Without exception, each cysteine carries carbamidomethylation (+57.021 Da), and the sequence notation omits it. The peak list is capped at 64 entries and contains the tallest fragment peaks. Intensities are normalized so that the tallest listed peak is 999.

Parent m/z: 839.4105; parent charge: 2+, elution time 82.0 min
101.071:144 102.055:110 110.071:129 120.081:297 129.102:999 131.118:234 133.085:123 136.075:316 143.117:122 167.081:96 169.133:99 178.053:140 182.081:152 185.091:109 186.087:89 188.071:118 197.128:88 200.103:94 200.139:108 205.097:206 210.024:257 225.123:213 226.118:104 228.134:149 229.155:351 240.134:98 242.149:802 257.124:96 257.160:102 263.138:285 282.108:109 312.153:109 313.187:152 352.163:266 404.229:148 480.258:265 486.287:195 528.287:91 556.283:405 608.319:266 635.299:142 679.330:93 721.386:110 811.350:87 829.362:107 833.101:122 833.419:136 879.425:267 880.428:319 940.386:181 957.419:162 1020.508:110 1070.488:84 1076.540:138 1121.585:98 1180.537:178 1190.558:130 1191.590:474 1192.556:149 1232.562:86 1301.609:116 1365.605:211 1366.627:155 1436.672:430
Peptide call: IQAGQCGNQIGAKFW - 0.50 or LQAGQCGNQIGAKFW - 0.50
Neutral mass: 1676.806 Da
What each peak is under the best match:
- y1, 205.097
- y2, 352.163
- y3, 480.258
- y5, 608.319
- y9, 1020.508
- y10, 1180.537
- y13, 1436.672
- b2, 242.149
- b3, 313.187
- b8, 829.362
- b9, 957.419
- b10, 1070.488
- b2-NH3, 225.123
- b8-H2O, 811.350
- b9-NH3, 940.386
- internal QAG, 257.124
- internal GAK, 257.160
- internal GAKF, 404.229
- imm(Q), 101.071
- imm(F), 120.081

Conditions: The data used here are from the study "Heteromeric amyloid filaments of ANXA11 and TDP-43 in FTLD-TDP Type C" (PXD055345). The sample was prepared from Homo sapiens. The sample: material: prefrontal cortex, sarkosyl-insoluble filament extract; clinical group: FTLD-TDP type C; extract: sarkosyl-insoluble, chymotrypsin digest; fraction: 2. Proteins were digested with chymotrypsin. Instrument: Q Exactive Plus; fragmentation: HCD.